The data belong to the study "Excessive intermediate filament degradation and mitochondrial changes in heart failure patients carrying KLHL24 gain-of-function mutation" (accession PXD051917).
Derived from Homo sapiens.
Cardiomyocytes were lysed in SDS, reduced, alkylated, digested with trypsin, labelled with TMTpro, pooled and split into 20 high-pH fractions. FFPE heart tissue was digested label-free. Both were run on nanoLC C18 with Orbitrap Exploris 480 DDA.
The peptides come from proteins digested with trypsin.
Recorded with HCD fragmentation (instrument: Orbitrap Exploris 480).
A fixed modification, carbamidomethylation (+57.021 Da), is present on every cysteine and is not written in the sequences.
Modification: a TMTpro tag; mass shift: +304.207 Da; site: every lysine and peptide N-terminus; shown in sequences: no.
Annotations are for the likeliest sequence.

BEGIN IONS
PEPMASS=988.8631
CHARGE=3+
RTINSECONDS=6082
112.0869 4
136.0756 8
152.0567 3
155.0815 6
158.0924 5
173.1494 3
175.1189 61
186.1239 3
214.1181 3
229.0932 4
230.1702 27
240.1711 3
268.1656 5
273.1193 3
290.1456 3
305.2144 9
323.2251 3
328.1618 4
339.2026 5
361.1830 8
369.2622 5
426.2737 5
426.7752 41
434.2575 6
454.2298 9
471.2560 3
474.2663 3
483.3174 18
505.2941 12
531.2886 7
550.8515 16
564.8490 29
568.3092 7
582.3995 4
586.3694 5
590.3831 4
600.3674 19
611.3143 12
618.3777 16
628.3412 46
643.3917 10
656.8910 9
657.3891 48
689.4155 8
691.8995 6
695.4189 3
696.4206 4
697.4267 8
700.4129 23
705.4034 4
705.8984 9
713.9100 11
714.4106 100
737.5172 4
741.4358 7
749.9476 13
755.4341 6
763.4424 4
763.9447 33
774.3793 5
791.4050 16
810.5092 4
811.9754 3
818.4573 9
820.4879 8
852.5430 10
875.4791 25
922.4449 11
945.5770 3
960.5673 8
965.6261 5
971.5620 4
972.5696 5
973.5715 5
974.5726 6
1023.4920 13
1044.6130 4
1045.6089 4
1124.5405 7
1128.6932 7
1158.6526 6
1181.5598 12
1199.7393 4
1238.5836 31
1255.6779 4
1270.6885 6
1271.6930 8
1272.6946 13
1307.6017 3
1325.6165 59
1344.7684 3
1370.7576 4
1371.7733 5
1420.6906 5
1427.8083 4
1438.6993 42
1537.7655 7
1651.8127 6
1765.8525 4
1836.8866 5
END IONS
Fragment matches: b7++ = 714.4106, y1 = 175.1189, y13 = 1325.6165, b6++ = 657.3891, y6 = 628.3412, y14 = 1438.6993, b2++ = 426.7752, b8++ = 763.9447, y12 = 1238.5836, b4++ = 564.8490, b5++ = 600.3674, b3++ = 483.3174, y7 = 791.4050, y9 = 1023.4920, y6-NH3 = 611.3143, y11 = 1181.5598, y8 = 922.4449, b2 = 852.5430, b7-NH3++ = 705.8984, int. PGIAD = 454.2298, whole tag = 305.2144, b9++ = 820.4879, Imm-Y = 136.0756, y3 = 361.1830, y15 = 1537.7655, y10 = 1124.5405, y5 = 531.2886, b4 = 1128.6932, y16 = 1651.8127, b8-NH3++ = 755.4341, int. PG = 155.0815, y7-NH3 = 774.3793, b1++ = 369.2622, int. PGI = 268.1656, y1-NH3 = 158.0924, y14-H2O = 1420.6906, int. PGIA = 339.2026, b3 = 965.6261, y18 = 1836.8866, y17 = 1765.8525, int. NN = 229.0932, b1 = 737.5172, Imm-R-NH3 = 112.0869, b7 = 1427.8083, int. NNV = 328.1618, b7-H2O++ = 705.4034, int. NV-CO = 186.1239, y2 = 290.1456, y2-NH3 = 273.1193, y4 = 474.2663, y13-H2O = 1307.6017, int. NV = 214.1181, b9-NH3++ = 811.9754
Proposed peptide: KDLYANNVLSGGTTMYPGIADR
Assignment confidence: confident, 99%
PTMs: only the fixed ones | Precursor error: +0.1 ppm | Explained intensity: 69% | Backbone bonds with an ion: 21 of 21 | Order taken from the database: none